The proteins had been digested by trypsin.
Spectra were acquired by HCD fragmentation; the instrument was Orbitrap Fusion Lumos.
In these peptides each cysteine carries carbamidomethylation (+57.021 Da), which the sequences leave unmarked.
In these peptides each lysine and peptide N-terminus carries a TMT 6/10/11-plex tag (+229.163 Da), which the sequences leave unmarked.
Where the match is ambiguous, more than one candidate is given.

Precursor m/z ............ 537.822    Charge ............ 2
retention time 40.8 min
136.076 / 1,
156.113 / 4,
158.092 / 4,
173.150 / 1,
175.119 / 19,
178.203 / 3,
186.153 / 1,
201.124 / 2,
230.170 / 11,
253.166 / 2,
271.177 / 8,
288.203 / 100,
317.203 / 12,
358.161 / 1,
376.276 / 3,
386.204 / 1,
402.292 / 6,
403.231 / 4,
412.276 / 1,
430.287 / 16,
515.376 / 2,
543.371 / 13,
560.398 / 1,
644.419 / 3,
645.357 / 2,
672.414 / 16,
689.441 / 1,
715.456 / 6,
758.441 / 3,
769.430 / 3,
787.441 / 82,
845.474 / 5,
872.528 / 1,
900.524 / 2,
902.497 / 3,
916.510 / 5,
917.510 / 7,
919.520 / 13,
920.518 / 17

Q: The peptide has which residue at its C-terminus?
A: Arginine, symbol R.

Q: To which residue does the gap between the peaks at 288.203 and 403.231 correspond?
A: For a gap of 115.028, the match is aspartate (D), with residue mass 115.027.

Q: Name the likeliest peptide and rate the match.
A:
1. SILEDLR | good, 85%
2. SIIEDLR | speculative, 10%

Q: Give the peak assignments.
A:
288.203	y2
787.441	b5
175.119	y1
430.287	b2
672.414	b4
543.371	b3
317.203	b1
230.170	intact tag
271.177	y2-17
402.292	a2
158.092	y1-17
403.231	y3
644.419	a4
769.430	b5-18
758.441	y6
645.357	y5
515.376	a3
900.524	b6
412.276	b2-18
358.161	internal LED
386.204	y3-17
872.528	a6